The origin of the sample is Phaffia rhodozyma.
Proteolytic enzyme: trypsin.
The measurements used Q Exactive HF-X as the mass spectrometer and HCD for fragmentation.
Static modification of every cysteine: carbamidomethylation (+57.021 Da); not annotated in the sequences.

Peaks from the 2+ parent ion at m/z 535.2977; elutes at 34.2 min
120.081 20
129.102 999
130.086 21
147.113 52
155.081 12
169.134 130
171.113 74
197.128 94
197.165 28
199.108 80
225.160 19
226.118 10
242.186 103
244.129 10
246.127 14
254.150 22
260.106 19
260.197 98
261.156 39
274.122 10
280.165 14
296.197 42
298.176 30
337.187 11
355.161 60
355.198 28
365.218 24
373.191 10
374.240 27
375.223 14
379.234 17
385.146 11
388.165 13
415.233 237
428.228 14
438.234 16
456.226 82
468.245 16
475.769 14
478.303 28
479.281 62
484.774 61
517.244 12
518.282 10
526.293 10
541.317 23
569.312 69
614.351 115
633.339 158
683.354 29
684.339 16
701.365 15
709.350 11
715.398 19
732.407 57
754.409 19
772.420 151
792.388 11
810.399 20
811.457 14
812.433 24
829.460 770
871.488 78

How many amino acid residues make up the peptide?
A total of 11 residues.

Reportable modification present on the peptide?
No.

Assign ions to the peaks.
ion	m/z
y1 +K	147.113
y2 +I	260.197
y3 +D	375.223
y6 +PAA	614.351
y7 +T	715.398
y8 +G	772.420
y9 +V	871.488
y10 2+ +P	484.774
b2 +TP	199.108
b3 +V	298.176
b4 +G	355.198
b9	810.399
y1-H2O	129.102
y1-NH3	130.086
y2-H2O	242.186
y8-H2O	754.409
y10-H2O 2+	475.769
b3-H2O	280.165
b4-H2O	337.187
b5-H2O	438.234
b9-H2O	792.388
a2	171.113
precursor-H2O 2+	526.293
PVG internal	254.150
PAAD internal	355.161
PAADI internal	468.245

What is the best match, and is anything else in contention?
TPVGTPAADIK, 0.99

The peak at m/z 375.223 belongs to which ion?
The signal at m/z 375.223 corresponds to y3, namely the last 3 residues (DIK), charge 1+.

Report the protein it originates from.
Phosphatase (A0A0F7SPR5), residues 280 to 290.

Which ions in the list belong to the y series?
y1, y2, y3, y6, y7, y8, y9 and y10.

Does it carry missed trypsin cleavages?
Missed cleavages: none.